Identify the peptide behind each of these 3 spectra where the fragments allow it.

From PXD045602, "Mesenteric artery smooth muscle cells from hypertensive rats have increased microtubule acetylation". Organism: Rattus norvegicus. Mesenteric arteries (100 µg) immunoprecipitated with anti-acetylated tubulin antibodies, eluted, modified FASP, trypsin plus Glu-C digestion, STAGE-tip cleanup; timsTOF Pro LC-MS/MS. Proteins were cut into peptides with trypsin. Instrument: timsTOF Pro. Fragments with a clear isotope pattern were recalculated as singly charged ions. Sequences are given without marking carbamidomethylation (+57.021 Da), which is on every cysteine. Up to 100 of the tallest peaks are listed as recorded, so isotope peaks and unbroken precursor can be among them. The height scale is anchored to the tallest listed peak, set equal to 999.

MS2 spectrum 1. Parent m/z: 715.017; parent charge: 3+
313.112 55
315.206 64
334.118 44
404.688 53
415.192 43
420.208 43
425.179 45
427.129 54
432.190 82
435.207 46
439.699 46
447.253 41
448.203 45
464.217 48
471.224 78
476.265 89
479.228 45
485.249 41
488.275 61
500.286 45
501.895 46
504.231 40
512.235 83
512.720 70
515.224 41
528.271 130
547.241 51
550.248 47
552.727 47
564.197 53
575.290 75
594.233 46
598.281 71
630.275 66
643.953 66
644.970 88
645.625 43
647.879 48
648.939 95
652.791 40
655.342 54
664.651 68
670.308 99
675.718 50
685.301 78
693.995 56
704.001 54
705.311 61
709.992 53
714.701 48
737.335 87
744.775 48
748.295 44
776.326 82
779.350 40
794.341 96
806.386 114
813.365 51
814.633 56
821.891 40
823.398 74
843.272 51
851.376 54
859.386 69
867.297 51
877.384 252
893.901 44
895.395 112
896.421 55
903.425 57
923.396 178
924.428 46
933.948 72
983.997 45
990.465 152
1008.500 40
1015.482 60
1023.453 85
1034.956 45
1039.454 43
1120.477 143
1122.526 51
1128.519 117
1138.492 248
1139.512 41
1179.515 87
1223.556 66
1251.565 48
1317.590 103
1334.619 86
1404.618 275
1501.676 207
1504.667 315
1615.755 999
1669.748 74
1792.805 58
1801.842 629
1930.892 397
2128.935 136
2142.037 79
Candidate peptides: unassigned
Precursor neutral mass: 2142.029 Da

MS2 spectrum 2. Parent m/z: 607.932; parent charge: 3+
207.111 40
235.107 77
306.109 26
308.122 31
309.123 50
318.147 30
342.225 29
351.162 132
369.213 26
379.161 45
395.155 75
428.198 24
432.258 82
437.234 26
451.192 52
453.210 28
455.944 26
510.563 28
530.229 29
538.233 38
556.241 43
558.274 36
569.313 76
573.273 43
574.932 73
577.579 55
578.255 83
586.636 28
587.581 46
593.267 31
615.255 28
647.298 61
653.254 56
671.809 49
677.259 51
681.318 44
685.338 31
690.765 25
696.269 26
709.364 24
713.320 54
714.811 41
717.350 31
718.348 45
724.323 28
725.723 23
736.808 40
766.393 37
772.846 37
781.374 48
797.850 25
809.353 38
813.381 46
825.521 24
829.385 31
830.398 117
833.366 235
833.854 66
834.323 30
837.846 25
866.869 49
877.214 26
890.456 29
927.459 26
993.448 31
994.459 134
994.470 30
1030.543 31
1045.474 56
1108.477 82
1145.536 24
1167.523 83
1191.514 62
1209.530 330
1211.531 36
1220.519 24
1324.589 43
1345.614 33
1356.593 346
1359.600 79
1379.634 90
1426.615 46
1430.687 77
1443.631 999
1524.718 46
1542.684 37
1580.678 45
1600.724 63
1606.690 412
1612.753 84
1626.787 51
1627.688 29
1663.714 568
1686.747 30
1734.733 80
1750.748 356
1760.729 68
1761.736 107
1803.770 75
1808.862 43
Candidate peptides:
1. ASGYSFTDYNM(ox)HWVK, 75%
Precursor neutral mass: 1820.774 Da
Peak assignments: {"207.111": "internal-SF-CO", "235.107": "internal-SF", "308.122": "internal-SGY", "351.162": "a4+", "379.161": "b4+", "395.155": "internal-SGYS", "432.258": "y3+", "569.313": "y4+", "713.320": "y11-H2O++", "766.393": "y6-CH4SO+", "813.381": "y6-NH3+", "830.398": "y6+", "866.869": "y14-H2O++", "993.448": "y7+", "1108.477": "y8+", "1145.536": "y9-CH4SO+", "1191.514": "y9-H2O+", "1209.530": "y9+", "1356.593": "y10+", "1379.634": "y11-CH4SO+", "1426.615": "y11-NH3+", "1443.631": "y11+", "1542.684": "y12-CH4SO+", "1606.690": "y12+", "1663.714": "y13+", "1686.747": "y14-CH4SO+", "1750.748": "y14+"}

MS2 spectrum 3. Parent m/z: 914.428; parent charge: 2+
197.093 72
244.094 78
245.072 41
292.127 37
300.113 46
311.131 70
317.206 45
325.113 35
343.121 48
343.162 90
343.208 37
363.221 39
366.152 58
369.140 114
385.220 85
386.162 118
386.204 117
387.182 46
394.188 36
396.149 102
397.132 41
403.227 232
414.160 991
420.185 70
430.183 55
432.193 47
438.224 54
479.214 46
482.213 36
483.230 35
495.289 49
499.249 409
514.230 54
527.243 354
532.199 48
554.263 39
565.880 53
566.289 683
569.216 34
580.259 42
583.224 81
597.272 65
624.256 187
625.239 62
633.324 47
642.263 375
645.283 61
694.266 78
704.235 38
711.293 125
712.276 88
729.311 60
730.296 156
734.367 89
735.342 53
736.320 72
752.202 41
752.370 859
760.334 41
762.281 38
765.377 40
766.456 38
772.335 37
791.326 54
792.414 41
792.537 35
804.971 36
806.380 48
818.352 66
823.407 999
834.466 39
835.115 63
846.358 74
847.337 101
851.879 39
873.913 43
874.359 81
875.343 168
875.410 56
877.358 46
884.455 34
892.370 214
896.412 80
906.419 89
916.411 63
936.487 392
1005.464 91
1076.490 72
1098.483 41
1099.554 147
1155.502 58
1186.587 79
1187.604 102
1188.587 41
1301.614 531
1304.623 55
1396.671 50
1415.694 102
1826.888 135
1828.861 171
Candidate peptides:
1. GSQN(deam)INNYLAWYQQK, 50%
2. GSQNIN(deam)NYLAWYQQK, 10%
3. GSQ(deam)NINNYLAWYQQK, 10%
Positional isomers that this scan does not fully resolve.
Precursor neutral mass: 1826.841 Da
Peak assignments under the best match: {"385.220": "y3-H2O+", "386.204": "y3-NH3+", "403.227": "y3+", "420.185": "internal-YQQ", "566.289": "y4+", "711.293": "b7-H2O+", "712.276": "b7-NH3+", "729.311": "b7+", "735.342": "y5-NH3+", "752.370": "y5+", "806.380": "y6-NH3+", "823.407": "y6+", "874.359": "b8-H2O+", "875.343": "b8-NH3+", "892.370": "b8+", "936.487": "y7+", "1005.464": "b9+", "1076.490": "b10+", "1099.554": "y8+"}